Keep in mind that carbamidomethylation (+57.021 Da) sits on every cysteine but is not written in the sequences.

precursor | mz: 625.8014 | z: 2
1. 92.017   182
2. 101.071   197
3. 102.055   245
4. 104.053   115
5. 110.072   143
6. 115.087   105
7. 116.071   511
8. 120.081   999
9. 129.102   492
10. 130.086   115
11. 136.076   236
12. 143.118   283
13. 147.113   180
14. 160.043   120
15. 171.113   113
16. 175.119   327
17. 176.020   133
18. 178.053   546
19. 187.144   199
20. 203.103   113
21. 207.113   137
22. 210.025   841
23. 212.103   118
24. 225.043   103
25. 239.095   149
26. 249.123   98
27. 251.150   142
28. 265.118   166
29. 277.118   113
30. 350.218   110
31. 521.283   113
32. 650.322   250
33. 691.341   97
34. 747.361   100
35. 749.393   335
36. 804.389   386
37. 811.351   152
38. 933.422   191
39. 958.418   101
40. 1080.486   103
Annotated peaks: {"y(1) +R": 175.12, "y(7)": 747.36, "y(8) +G": 804.39, "y(9) +E": 933.42, "y(10) +F": 1080.49, "b(2) +GI": 171.11, "a(2)": 143.12, "immonium E": 102.06, "immonium F": 120.08}
Putative peptide: GIFEGGLESAN(+0.98)R (prob. 0.50) / GIFEGGLESADR (prob. 0.20)
Measured neutral mass: 1249.588 Da

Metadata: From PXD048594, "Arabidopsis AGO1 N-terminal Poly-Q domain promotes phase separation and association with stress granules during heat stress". The biological material was derived from Arabidopsis thaliana. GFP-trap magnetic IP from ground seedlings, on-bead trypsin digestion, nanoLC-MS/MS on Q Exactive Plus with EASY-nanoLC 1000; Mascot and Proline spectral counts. Proteins were subjected to digestion with trypsin. Tandem mass spectra were obtained on Q Exactive Plus.